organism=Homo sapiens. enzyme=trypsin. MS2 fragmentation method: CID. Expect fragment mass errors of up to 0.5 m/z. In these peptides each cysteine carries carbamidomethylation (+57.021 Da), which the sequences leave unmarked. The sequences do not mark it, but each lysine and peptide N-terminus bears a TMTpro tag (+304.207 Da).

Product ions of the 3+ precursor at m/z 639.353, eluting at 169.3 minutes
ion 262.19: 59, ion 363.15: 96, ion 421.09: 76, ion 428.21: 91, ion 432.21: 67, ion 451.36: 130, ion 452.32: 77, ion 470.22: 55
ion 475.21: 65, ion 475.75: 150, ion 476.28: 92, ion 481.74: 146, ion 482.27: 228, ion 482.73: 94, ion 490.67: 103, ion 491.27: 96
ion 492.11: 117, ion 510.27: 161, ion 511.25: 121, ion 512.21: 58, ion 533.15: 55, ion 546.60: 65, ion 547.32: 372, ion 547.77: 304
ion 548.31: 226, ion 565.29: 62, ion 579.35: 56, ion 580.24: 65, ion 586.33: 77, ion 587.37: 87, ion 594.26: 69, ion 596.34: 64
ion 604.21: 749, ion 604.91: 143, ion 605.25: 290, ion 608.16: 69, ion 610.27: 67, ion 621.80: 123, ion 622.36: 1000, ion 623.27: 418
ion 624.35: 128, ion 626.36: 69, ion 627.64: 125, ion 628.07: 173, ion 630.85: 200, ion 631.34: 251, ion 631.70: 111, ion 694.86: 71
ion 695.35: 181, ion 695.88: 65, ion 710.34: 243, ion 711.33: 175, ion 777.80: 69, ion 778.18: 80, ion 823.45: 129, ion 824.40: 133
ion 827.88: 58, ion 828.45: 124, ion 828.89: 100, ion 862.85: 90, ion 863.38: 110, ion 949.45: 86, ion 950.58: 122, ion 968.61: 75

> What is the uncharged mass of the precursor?
1915.037 Da, from (m/z − 1.00728) × 3.

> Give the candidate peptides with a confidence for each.
1) FADAASLLLSLM(ox)TSR, near certain, 99%

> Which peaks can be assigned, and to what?
262.19 = y_2+, 363.15 = y_3+, 490.67 = b_7++, 510.27 = y_4+, 547.32 = b_8++, 604.21 = y_11++ or b_9++, 610.27 = a_3+, 694.86 = b_11-H2O++, 710.34 = y_6+, 823.45 = y_7+, 828.45 = b_13++

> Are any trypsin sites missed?
Count: 0.

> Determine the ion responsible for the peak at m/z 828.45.
mz=828.45; ion=b_13++; description=the first 13 residues (FADAASLLLSLMT), charge 2+

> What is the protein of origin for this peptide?
Nuclear pore complex protein Nup85 (NUP85, Q9BW27), residues 553 to 567.